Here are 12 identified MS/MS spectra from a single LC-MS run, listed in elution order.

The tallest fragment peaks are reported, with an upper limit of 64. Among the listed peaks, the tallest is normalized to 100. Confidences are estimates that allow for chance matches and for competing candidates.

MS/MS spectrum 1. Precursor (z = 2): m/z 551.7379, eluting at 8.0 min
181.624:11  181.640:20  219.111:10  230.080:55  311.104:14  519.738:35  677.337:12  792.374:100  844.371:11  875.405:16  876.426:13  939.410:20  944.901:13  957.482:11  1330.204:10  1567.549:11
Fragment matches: 311.104: b2, 519.738: p-CH4SO^2, 677.337: y6, 792.374: y7, 875.405: y8-CH4SO, 939.410: y8
Peptide call: YM(ox)DENTSVK
Probability correct: 90%

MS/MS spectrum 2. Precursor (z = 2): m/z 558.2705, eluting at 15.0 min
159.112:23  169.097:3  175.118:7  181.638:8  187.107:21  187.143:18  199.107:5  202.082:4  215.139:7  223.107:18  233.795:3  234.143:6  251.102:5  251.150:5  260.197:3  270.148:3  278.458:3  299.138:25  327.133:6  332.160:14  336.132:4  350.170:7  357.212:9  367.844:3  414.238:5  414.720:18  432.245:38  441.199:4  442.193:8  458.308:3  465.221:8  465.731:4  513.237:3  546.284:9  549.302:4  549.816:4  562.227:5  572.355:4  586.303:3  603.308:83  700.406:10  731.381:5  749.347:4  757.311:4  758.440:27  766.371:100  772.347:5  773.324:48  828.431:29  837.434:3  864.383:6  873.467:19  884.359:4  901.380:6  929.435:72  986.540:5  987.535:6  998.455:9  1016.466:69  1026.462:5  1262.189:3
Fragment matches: 159.112: a2, 169.097: b2-H2O, 187.107: b2, 199.107: int PT, 223.107: int SY-CO, 234.143: y2, 251.102: int SY, 299.138: int YY-CO, 327.133: int YY, 332.160: b3-H2O, 350.170: b3, 414.238: y4-H2O, 432.245: y4, 465.221: y8^2, 513.237: b4, 546.284: y5, 603.308: y6, 749.347: y7-NH3, 766.371: y7, 864.383: b8-H2O, 929.435: y8, 998.455: y9-H2O, 1016.466: y9
Peptide call: VSYYGNPTSK
Probability correct: 99%

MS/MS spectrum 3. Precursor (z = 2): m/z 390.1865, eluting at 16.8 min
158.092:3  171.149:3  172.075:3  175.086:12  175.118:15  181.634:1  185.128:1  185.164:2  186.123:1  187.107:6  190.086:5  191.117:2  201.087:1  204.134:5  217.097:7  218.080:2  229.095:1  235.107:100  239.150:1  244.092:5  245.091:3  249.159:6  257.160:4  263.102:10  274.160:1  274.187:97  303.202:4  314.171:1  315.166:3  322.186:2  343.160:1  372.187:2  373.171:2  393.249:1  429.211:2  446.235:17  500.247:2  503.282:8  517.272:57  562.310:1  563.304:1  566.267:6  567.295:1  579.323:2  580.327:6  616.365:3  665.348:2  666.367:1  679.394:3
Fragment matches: 158.092: y1-NH3, 175.118: y1, 235.107: a2, 244.092: int AGD, 245.091: b2-H2O, 257.160: y2-NH3, 263.102: b2, 274.187: y2, 343.160: int AGDV, 372.187: y3-NH3, 429.211: y4-NH3, 446.235: y4, 500.247: y5-NH3, 517.272: y5
Peptide call: DFAGDVR
Probability correct: 95%

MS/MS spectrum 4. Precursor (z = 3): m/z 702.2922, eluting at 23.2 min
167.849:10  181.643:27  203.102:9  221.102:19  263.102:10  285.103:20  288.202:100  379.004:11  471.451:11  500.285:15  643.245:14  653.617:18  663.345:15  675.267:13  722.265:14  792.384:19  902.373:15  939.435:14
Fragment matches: 221.102: b2-CH4SO, 263.102: int DF, 285.103: b2, 288.202: y2, 500.285: y4, 663.345: y5, 675.267: b5, 792.384: y6, 902.373: y14-NH3^2
Peptide call: M(ox)HQDFQEDEHEYPDIR
Probability correct: 90%

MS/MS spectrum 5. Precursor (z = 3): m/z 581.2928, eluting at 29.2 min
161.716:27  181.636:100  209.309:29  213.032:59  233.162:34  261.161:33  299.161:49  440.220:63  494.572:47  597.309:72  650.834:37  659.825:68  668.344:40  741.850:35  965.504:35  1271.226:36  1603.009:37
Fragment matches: 233.162: a2, 261.161: b2, 299.161: y5^2, 440.220: y12^3, 494.572: y13^3, 597.309: y5, 650.834: y12-H2O^2, 659.825: y12^2, 668.344: y6, 965.504: y9
Peptide call: LFYHDTPSLAHDVAR
Probability correct: 90%

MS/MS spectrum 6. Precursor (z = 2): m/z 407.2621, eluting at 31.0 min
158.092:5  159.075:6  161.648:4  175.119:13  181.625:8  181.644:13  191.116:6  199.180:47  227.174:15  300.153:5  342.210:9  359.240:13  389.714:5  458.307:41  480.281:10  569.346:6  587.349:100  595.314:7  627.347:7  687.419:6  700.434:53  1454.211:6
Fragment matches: 158.092: y1-NH3, 175.119: y1, 199.180: a2, 227.174: b2, 300.153: int EVA, 342.210: y3-NH3, 359.240: y3, 458.307: y4, 587.349: y5, 700.434: y6
Peptide call: ILEVAIR
Probability correct: 99%

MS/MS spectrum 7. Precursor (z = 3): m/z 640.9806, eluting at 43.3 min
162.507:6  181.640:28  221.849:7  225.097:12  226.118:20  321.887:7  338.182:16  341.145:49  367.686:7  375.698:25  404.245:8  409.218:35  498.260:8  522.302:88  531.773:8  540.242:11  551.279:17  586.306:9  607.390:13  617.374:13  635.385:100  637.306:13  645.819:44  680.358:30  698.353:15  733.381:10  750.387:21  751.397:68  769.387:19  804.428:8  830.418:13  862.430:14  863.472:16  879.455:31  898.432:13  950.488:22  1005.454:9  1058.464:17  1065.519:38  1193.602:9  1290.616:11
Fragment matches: 375.698: b6^2, 551.279: y5, 698.353: y6, 750.387: b6, 769.387: y7, 863.472: b7, 898.432: y8, 1058.464: y9
Peptide call: HRLDLDLC(cam)EAFGPSYK
Probability correct: 90%

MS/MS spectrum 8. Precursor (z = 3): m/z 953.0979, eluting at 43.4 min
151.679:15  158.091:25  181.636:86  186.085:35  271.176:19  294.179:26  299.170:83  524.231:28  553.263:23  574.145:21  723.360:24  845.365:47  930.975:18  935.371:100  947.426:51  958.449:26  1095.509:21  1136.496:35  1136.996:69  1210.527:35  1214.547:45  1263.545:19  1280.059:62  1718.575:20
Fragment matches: 158.091: a2, 186.085: b2, 271.176: a3, 299.170: b3, 553.263: y4, 723.360: b7, 845.365: y6, 947.426: p-NH3^3, 958.449: y7, 1095.509: y8, 1136.496: y17^2, 1136.996: y17^2 M+1, 1210.527: y9, 1214.547: y19^2, 1280.059: y20^2
Peptide call: NAIMGVHQIYNNEYDHLYENYEK
Probability correct: 90%

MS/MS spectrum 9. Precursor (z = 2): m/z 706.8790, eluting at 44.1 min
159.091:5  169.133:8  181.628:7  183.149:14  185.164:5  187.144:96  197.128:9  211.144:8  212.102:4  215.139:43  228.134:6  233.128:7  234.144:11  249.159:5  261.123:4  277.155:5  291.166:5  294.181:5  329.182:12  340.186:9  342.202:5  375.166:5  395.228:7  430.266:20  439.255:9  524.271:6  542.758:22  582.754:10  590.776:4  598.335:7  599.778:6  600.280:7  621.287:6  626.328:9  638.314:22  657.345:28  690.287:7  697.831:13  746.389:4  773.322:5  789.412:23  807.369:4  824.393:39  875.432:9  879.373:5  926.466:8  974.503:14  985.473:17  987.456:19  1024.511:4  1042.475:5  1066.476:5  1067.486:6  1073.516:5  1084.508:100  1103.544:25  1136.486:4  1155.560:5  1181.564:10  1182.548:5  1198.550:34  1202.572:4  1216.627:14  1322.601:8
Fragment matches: 169.133: a2, 197.128: b2, 439.255: b4, 657.345: y11^2, 746.389: y6, 875.432: y7, 974.503: y8, 1024.511: b9, 1103.544: y9, 1216.627: y10
Peptide call: VPIEVEDEILEK
Probability correct: 90%
Probably co-isolated: TLNPYWNETFK/2 at m/z 706.84, with 215.139: b2, 294.181: y2, 329.182: b3, 395.228: y3, 524.271: y4, 638.314: y5, 824.393: y6, 987.456: y7, 1084.508: y8, 1198.550: y9

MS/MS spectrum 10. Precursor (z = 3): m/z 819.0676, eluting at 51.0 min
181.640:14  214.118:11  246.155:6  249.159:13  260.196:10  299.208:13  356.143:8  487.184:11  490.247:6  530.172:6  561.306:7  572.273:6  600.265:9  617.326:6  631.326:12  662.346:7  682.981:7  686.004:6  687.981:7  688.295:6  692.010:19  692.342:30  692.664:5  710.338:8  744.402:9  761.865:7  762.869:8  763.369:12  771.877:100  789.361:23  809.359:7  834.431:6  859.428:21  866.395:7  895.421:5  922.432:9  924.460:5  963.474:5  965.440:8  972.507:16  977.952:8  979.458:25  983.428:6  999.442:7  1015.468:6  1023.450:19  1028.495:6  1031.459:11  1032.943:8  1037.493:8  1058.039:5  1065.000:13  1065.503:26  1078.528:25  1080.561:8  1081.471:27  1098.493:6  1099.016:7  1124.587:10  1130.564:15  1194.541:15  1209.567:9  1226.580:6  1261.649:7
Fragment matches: 214.118: b3, 260.196: y2, 490.247: y4, 561.306: b6, 631.326: b11^2, 789.361: y7, 1065.000: y17^2, 1065.503: y17^2 M+1, 1081.471: y9, 1098.493: b19^2, 1124.587: b10, 1194.541: y10, 1261.649: b11
Peptide call: VGGLPHYTIWHIYEPSDDDLK
Probability correct: 90%

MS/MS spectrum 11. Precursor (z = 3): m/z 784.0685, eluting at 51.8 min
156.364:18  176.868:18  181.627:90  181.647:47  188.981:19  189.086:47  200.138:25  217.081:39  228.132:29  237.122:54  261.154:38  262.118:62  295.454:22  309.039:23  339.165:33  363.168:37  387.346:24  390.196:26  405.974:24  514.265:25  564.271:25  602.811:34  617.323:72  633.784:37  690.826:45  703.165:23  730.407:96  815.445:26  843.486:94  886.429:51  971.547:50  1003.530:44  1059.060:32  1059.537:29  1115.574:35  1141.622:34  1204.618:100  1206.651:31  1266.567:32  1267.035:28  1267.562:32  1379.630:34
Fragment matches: 189.086: a2, 217.081: b2, 261.154: y2, 390.196: y3, 617.323: y5, 633.784: b11^2, 730.407: y6, 843.486: y7, 971.547: y8, 1003.530: y17^2, 1059.060: y18-NH3^2, 1266.567: b11, 1267.562: b11 M+1, 1379.630: b12
Peptide call: SEQSNIQHDLNLQILNLENK
Probability correct: 90%

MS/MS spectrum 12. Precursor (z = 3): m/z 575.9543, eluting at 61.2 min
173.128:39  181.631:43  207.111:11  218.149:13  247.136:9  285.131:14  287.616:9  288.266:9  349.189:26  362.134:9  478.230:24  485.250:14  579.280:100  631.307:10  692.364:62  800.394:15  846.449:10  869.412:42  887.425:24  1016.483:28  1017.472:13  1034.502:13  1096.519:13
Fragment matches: 173.128: a2, 218.149: y2, 349.189: y3, 478.230: y4, 485.250: b4, 579.280: y5, 692.364: y6, 800.394: b7, 869.412: b8-H2O, 887.425: b8, 1016.483: b9-H2O, 1034.502: b9
Peptide call: SLFHSLDSFLTEMAK
Probability correct: 99%

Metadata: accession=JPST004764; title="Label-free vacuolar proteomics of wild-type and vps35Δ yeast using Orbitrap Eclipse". Organism: Saccharomyces cerevisiae. The study asks which proteins, especially retromer cargoes, accumulate in the vacuole when the retromer subunit Vps35 is missing. Vacuoles were isolated from wild-type and vps35 deletion budding yeast grown to stationary phase and compared by label-free proteomics. Sample conditions: strain: BY4741; material: isolated vacuoles; genotype: vps35 deletion; time: stationary phase. Proteolytic enzyme: trypsin. Tandem mass spectra were obtained on Orbitrap Eclipse by means of HCD fragmentation.